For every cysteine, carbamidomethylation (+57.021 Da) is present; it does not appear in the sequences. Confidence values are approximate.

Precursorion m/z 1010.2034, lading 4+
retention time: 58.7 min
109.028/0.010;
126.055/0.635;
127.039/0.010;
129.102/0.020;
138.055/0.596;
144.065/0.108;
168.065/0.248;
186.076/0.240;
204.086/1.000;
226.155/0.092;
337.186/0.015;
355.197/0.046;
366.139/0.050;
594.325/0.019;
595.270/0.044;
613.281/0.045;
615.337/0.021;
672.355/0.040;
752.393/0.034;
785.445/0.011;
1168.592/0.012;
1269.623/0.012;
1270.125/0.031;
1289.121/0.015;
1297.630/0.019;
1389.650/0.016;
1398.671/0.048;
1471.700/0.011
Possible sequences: none found

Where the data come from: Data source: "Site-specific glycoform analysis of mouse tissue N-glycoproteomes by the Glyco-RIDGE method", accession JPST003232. Sample origin: Mus musculus. Sample details: material: pancreas. Proteins were cut into peptides with trypsin. Mass spectrometer: LTQ Orbitrap Velos.